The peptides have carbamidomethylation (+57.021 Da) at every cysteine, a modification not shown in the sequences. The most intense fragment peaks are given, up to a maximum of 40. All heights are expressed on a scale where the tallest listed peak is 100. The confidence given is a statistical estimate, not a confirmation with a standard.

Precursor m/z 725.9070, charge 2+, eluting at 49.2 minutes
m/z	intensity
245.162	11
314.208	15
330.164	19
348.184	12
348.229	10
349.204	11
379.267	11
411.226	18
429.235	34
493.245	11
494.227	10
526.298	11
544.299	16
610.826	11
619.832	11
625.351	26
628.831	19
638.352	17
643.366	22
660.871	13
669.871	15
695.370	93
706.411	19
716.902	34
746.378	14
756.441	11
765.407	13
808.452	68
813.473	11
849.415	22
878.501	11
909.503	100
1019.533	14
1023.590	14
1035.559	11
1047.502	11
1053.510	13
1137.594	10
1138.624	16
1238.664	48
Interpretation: LVTDLTLGYQLSK
Estimated confidence: 99%
Not ruled out: n/a
Elemental formula: C66H111N15O21
Precursor mass error: -5.8 ppm
Matched intensity: 65%
Bond coverage: 7 of 12
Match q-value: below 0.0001
Order not shown by the fragments: L1-V2, Y9-K13
Peak labels:
m/z 314.21: b3
m/z 330.16: internal-TDL
m/z 348.18: y6++
m/z 411.23: b4-H2O
m/z 429.24: b4
m/z 610.83: y11-H2O++
m/z 619.83: y11++
m/z 625.35: b6-H2O
m/z 638.35: y5
m/z 643.37: b6
m/z 695.37: y6
m/z 716.90: precursor-H2O++
m/z 756.44: b7
m/z 808.45: y7
m/z 813.47: b8
m/z 909.50: y8
m/z 1137.59: y10
m/z 1238.66: y11

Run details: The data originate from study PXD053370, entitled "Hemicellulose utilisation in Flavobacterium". The sample analysed here came from Flavobacterium sp. F52. The sample: strain: DSM2064 (UW101); material: whole cells; medium: minimal A medium with xyloglucan. Protease used: trypsin. MS instrument: Orbitrap Fusion.